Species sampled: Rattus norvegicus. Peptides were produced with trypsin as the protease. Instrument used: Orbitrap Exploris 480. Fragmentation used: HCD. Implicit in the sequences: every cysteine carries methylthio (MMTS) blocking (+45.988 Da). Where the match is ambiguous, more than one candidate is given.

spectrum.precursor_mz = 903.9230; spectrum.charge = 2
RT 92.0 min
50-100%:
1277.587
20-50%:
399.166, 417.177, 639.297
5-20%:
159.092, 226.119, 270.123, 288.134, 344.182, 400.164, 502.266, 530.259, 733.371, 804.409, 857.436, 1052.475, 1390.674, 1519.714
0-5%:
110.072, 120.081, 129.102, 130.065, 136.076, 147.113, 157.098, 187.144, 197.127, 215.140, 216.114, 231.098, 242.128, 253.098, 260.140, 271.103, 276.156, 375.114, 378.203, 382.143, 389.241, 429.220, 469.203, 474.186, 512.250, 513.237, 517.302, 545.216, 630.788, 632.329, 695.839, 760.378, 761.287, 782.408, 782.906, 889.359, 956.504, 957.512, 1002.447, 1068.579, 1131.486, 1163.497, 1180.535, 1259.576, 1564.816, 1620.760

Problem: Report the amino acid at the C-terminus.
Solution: K, lysine.

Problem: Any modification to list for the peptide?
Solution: No.

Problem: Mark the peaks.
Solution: y1 +K 147.113, y2 +E 276.156, y3 +L 389.241, y4 +Q 517.302, y5 +D 632.329, y6 +T 733.371, y7 +A 804.409, y9 +CV 1052.475, y10 +Q 1180.535, y11 +P 1277.587, y11^2 639.297, y12 +L 1390.674, y12^2 695.839, y13 +E 1519.714, y14 +T 1620.760, b2 +WT 288.134, b3 +E 417.177, b4 +L 530.259, y1-H2O 129.102, y10-NH3 1163.497, y11-H2O 1259.576, y11-NH3^2 630.788, b2-H2O 270.123, b3-H2O 399.166, b4-H2O 512.250, a2 260.140, a4 502.266, int. PQ 226.119, int. TE 231.098, int. TEL 344.182, int. PQC 375.114, int. PQCV 474.186, immonium W 159.092

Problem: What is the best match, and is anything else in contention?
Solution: WTELPQCVATDQLEK
Confidence: high